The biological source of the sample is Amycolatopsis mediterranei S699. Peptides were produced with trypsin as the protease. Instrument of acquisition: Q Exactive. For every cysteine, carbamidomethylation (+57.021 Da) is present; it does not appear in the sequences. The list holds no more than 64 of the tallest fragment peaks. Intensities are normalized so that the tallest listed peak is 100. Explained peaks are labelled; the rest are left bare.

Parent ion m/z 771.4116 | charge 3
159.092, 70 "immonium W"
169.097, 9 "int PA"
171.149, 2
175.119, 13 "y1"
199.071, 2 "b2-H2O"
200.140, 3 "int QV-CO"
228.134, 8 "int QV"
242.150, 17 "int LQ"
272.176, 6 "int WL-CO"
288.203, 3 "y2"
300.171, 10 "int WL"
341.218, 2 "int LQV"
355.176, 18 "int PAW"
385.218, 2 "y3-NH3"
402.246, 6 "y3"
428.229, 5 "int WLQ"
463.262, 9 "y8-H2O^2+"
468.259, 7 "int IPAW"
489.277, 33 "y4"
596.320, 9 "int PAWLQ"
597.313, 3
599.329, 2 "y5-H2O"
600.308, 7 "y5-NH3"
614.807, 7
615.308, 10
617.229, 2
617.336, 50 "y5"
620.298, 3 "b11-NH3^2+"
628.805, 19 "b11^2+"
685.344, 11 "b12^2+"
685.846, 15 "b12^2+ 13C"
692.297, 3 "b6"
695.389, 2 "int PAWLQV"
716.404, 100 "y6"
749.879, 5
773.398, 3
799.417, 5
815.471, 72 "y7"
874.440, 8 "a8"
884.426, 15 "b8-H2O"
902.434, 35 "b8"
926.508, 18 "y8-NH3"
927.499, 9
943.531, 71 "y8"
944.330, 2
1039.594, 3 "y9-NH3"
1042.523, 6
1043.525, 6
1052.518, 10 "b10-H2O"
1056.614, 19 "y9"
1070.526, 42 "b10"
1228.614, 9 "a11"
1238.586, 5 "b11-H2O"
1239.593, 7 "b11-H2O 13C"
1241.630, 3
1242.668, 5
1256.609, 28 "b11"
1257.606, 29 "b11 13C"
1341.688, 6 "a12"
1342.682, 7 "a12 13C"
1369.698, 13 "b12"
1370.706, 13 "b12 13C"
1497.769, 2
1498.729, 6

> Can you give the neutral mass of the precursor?
Mass (neutral) 2311.213 Da, computed as (m/z − 1.00728) × 3.

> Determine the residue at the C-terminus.
R, arginine.

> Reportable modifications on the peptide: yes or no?
Modifications to report: none.

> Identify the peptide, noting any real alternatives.
ESFGDRPIPAWLQVVQSNLR
ID confidence: 99%